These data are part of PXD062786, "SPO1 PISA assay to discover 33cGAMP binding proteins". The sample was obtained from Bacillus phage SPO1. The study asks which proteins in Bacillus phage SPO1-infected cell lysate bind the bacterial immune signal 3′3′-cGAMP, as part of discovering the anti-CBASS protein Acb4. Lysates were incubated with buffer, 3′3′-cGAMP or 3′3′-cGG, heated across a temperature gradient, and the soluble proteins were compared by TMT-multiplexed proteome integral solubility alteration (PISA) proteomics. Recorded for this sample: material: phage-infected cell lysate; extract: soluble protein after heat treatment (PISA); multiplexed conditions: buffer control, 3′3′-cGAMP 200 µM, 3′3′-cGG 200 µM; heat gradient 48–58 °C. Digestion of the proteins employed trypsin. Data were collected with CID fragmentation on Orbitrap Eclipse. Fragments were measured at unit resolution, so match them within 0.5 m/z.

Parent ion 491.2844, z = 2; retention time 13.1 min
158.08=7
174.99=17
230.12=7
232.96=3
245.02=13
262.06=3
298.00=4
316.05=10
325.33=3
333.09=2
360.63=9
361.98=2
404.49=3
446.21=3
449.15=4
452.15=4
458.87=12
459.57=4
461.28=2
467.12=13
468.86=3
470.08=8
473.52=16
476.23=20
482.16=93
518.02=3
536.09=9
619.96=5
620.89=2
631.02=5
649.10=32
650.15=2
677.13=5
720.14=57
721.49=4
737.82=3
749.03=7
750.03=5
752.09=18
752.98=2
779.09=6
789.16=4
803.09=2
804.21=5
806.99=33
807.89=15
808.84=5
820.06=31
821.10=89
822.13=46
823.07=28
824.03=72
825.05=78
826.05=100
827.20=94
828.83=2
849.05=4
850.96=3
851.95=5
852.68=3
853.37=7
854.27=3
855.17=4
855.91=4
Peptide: (+304.21)-GSSLASR
Confidence in the match: almost certain
Modified residues: a TMTpro tag on the N-terminus | Elemental formula: C34[13C]7H73N11[15N]2O14 | Calculated mass: 980.5575 Da | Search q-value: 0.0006 | Neutral mass: 980.554 Da | Residues the ladder does not order: none
What each peak is: 174.99 y1, 245.02 y2-NH3, 262.06 y2, 316.05 y3-NH3, 333.09 y3, 361.98 b1, 446.21 y4, 449.15 b2, 482.16 p-H2O^2, 518.02 b3-H2O, 536.09 b3, 649.10 b4, 650.15 b4 iso1, 720.14 b5, 789.16 b6-H2O